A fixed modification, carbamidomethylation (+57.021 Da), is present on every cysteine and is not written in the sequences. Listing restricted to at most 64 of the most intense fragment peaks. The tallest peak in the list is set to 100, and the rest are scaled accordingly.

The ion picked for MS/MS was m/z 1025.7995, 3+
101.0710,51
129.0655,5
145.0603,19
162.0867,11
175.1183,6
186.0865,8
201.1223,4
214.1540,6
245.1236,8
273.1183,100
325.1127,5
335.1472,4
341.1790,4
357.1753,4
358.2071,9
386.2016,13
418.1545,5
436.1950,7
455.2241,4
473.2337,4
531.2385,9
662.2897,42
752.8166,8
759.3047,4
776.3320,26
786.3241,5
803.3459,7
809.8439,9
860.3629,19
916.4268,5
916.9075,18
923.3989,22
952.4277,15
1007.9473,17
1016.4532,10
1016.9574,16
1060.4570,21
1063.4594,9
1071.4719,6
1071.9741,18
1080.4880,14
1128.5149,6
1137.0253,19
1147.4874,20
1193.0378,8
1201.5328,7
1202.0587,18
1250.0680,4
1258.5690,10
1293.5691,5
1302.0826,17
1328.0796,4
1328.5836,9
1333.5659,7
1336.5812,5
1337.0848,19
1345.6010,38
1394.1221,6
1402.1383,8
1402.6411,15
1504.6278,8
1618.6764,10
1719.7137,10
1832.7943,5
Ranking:
- SGQISSNELQQALTNGNWSHFNPETCR [0.99]
Modified residues: only the fixed ones
Chemical formula: C128H195N41O46S
Cleavages seen: 23 of 26
Source protein: Programmed cell death protein 6-like (LOC116288238, A0A6P8HE77)
Protein positions: 71-97
Measured neutral mass: 3074.377 Da
Matched peaks: b3+ = 273.12, immonium Q = 101.07, y5+ = 662.29, y23++ = 1345.60, y6+ = 776.33, y7+ = 923.40, y8+ = 1060.46, y9+ = 1147.49, y14++ = 860.36, y19++ = 1137.03, y23-NH3++ = 1337.08, b2+ = 145.06, y15++ = 916.91, y18-NH3++ = 1071.97, y22++ = 1302.08, y17-NH3++ = 1007.95, y17++ M+1 = 1016.96, y24++ M+1 = 1402.64, y16++ = 952.43, y18++ = 1080.49, b4+ = 386.20, y14+ = 1719.71, y13+ = 1618.68, y17++ = 1016.45, y21++ = 1258.57, y13++ = 809.84, a4+ = 358.21, y20-NH3++ = 1193.04, y24++ = 1402.14, int. GQ = 186.09, y12+ = 1504.63, a3+ = 245.12, y12++ = 752.82, y10+ = 1333.57, b8+ = 803.35, y20++ = 1201.53, y3+ = 436.20, y1+ = 175.12, y19-NH3++ = 1128.51, y18-H2O++ = 1071.47, y15+ = 1832.79, int. SSNE = 418.15, y22-NH3++ = 1293.57, b9+ = 916.43, y23-H2O++ = 1336.58, b8-NH3+ = 786.32, int. NEL = 357.18, b5+ = 473.23, int. IS = 201.12, b5-H2O+ = 455.22, y2+ = 335.15, y6-NH3+ = 759.30

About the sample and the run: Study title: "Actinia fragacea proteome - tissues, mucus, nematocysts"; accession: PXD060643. Species of origin: Actinia fragacea. Proteins were cut into peptides with trypsin. The mass spectrometer used for acquisition was Q Exactive HF.